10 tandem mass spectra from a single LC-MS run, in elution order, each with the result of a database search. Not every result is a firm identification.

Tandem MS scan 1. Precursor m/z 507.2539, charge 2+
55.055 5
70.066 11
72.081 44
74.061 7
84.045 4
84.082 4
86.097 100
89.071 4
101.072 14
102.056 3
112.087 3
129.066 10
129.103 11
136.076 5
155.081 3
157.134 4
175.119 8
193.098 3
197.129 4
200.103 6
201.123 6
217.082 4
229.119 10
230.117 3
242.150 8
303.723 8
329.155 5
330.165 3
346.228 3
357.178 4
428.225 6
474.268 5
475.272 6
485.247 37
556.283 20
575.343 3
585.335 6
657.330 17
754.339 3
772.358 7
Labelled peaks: none
Plausible peptides: no peptide assigned

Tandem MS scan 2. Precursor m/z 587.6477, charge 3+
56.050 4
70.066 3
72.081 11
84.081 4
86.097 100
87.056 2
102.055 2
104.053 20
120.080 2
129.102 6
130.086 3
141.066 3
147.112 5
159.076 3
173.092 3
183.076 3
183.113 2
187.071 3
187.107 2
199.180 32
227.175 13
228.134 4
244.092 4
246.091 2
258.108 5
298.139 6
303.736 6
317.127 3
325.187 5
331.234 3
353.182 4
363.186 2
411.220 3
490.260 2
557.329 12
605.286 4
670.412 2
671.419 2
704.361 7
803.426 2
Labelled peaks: imm. L/I at 86.097, a2 at 199.180, b2 at 227.175, imm. V at 72.081, y1-H2O at 129.102, y1 at 147.112, NE internal at 244.092, IN internal at 228.134, imm. K-NH3 at 84.081, y3-H2O^2 at 173.092, y1-NH3 at 130.086, y3 at 363.186, y7-NH3 at 803.426, imm. N at 87.056, imm. E at 102.055, SV internal at 187.107
Plausible peptides:
- LLINEDGSVTDKLTDK: low

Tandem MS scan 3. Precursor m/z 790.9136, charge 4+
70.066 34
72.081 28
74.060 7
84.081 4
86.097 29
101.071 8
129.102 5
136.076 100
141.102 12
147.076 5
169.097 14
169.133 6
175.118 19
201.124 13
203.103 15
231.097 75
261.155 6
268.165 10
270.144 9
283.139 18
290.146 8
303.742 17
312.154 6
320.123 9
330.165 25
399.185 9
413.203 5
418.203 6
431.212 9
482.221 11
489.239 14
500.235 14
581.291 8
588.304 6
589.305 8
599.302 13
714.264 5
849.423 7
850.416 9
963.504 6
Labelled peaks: none
Plausible peptides: none found

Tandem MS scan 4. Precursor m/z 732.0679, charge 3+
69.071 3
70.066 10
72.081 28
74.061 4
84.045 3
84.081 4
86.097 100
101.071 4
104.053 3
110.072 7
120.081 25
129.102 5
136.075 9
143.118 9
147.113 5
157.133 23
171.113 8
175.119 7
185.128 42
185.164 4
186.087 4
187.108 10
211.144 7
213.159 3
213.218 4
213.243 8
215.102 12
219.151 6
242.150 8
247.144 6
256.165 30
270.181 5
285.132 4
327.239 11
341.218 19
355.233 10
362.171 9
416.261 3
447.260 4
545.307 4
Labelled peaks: none
Plausible peptides: not identified

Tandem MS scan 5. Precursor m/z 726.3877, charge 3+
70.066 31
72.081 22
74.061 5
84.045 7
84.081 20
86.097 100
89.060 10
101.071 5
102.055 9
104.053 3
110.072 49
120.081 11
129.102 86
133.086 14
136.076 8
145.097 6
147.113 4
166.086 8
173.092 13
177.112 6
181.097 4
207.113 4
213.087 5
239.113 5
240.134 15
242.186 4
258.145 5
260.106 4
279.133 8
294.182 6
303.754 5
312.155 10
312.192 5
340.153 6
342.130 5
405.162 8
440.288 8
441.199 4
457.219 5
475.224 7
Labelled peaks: none
Plausible peptides: unassigned

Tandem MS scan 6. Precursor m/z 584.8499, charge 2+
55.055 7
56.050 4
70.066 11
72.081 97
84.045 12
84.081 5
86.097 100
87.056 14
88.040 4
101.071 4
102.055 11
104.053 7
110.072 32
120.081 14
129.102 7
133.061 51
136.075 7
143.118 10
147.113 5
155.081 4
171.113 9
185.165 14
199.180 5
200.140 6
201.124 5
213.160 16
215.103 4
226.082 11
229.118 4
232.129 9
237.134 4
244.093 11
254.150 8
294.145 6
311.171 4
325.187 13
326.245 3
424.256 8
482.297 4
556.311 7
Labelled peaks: none
Plausible peptides: unidentified

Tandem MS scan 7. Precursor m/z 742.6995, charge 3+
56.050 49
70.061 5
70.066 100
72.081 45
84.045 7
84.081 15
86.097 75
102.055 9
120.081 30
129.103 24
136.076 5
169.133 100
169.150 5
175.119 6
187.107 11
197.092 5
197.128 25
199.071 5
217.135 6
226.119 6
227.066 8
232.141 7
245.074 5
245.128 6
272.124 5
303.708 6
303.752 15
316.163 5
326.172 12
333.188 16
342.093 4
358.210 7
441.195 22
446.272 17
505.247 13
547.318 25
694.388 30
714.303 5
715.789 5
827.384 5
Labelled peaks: none
Plausible peptides: unknown

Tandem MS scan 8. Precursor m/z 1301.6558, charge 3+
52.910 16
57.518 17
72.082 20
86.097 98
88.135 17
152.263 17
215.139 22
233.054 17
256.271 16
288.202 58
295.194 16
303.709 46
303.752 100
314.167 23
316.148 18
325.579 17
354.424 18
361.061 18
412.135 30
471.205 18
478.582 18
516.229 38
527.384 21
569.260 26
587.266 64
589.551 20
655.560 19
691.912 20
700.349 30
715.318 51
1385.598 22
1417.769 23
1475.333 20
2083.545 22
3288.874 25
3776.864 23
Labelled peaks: none
Plausible peptides: no confident match

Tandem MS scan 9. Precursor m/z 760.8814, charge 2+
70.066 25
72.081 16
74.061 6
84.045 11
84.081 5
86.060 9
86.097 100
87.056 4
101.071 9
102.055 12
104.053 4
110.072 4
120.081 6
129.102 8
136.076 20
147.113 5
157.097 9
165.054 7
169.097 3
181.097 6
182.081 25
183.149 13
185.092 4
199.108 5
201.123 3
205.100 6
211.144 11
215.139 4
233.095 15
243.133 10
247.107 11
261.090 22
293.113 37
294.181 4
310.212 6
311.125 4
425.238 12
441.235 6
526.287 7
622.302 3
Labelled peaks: none
Plausible peptides: unknown

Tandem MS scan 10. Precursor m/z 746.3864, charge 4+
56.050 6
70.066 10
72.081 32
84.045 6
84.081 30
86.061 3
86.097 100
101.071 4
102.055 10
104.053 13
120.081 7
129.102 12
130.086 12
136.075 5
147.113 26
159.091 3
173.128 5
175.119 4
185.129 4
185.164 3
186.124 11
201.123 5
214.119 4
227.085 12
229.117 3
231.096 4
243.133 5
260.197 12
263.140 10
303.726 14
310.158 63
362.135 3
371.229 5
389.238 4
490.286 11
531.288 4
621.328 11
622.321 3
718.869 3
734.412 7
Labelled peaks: none
Plausible peptides: unidentified

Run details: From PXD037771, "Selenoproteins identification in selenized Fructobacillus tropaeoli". Species: Fructobacillus tropaeoli. Cell-free extract separated by SEC (Superdex 200) with ICP-MS detection of Se; main peak collected, reduced (DTT), alkylated (iodoacetamide), trypsin digested on filter; nanoLC C18 90 min gradient, Q Exactive HF MS/MS. Recorded for this sample: strain: CRL 2034; material: cell-free extract; medium: MRSf; time: 24 h growth; extract: size-exclusion chromatography selenium peak fraction, trypsin digest. The digesting enzyme was trypsin. Peptides were fragmented with HCD and the spectra were recorded on Q Exactive HF.